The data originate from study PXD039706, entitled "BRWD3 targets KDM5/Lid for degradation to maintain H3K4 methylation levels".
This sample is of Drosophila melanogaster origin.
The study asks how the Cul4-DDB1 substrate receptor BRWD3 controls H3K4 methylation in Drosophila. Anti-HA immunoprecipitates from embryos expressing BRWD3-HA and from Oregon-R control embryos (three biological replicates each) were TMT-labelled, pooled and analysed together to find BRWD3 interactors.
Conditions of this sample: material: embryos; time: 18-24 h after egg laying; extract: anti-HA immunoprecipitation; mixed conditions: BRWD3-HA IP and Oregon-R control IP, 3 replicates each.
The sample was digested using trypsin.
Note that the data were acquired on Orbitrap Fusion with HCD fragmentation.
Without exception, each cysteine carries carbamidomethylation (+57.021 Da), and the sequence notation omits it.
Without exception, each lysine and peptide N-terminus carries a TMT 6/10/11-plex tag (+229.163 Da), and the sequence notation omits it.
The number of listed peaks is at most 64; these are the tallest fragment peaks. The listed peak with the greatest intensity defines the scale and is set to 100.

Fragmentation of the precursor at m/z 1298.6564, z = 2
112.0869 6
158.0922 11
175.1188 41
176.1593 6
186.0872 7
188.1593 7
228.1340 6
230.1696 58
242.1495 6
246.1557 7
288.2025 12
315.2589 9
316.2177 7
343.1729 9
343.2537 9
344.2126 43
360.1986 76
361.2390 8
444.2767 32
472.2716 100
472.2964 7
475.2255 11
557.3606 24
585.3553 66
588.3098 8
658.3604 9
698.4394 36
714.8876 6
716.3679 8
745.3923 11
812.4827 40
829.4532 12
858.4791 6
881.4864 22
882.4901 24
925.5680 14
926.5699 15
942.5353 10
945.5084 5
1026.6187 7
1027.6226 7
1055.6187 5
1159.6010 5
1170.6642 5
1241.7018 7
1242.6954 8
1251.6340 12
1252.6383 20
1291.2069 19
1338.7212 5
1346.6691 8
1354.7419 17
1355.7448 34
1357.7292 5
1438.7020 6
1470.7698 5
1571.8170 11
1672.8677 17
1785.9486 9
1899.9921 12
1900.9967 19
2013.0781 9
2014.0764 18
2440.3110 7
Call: IEGESISVDADAPSDGFFLELR (prob. 90%)
Formula: C112[13C]4H179N26[15N]O40
Monoisotopic mass: 2595.2907 Da
Bond coverage: 11 of 21
Source protein: Protein singed (sn, Q24524)
Precursor neutral mass: 2595.298 Da
Residues whose order the peaks leave open: G3-E4, V8-D9, A10-D11, A12-D15, G16-E20
Peaks accounted for: cleaved tag = 230.1696; y1 = 175.1188; y7 13C = 882.4901; y7 = 881.4864; y2 = 288.2025; y11 = 1251.6340; b5 = 745.3923; y1-NH3 = 158.0922; b1 = 343.2537; b4 = 658.3604; a1 = 315.2589; b2 = 472.2964; immonium R-NH3 = 112.0869; b6 = 858.4791; b7 = 945.5084; b9 = 1159.6010